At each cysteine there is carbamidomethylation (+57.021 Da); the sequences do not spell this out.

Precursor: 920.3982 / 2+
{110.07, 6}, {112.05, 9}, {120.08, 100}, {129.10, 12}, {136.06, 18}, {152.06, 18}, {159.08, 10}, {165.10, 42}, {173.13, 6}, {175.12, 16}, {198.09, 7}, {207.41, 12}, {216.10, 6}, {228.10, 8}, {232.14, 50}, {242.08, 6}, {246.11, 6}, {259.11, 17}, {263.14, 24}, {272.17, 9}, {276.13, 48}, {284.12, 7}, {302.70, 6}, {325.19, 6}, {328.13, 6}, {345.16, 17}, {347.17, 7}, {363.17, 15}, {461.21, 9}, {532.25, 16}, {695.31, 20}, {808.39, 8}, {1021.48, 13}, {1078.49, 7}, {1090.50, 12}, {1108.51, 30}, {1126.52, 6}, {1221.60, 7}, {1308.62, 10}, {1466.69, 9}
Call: FQSASISGS[+79.9663]SIYANDGR [low, 50%]; else FQSASISGSS[+79.9663]IYANDGR [low, 40%]; else FQSASIS[+79.9663]GSSIYANDGR [very low, 5%]
Ion assignments under the best match: 120.08 -> imm F; 159.08 -> internal-SA; 175.12 -> y1; 198.09 -> internal-QS-H2O; 216.10 -> internal-QS; 228.10 -> internal-SAS-H2O; 232.14 -> y2; 246.11 -> internal-SAS; 259.11 -> b2-NH3; 276.13 -> b2; 345.16 -> b3-H2O; 347.17 -> y3; 363.17 -> b3; 461.21 -> y4; 532.25 -> y5; 695.31 -> y6; 808.39 -> y7; 1021.48 -> y10-H3PO4; 1108.51 -> y11-H3PO4; 1221.60 -> y12-H3PO4; 1308.62 -> y13-H3PO4; 1466.69 -> y15-H3PO4

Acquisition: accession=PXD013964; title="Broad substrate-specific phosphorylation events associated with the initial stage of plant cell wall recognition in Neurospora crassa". organism=Neurospora crassa. Data were collected on Q Exactive.